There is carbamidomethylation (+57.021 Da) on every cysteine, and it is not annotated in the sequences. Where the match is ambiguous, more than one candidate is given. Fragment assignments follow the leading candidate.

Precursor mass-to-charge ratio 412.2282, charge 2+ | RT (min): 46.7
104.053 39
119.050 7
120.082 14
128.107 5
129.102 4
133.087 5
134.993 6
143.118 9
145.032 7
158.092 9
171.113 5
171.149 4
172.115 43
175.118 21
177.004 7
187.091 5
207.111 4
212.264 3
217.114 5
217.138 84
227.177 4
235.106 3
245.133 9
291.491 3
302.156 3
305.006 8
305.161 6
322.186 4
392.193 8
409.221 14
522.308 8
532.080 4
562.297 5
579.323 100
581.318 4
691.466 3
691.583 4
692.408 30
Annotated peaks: immonium M at 104.05 | immonium F at 120.08 | internal LG-CO at 143.12 | y1-NH3 at 158.09 | internal LG at 171.11 | y1 at 175.12 | a2 at 217.14 | b2 at 245.13 | b3 at 302.16 | y2-NH3 at 305.16 | y2 at 322.19 | y3-NH3 at 392.19 | y3 at 409.22 | y4 at 522.31 | y5-NH3 at 562.30 | y5 at 579.32 | y6 at 692.41
First choice: MLGLSFR, secure, 99%
Molecular formula: C37H62N10O9S; Intensity explained: 73%; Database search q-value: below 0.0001; Measured neutral mass: 822.442 Da

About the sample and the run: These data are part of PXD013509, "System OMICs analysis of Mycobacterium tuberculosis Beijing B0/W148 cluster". The specimen is from Mycobacterium tuberculosis. Experimental condition: material: cells; medium: Middlebrook 7H9 with OADC; extract: whole-cell lysate, in-gel trypsin digest. Proteins were cut into peptides with trypsin. Spectra were acquired on Q Exactive.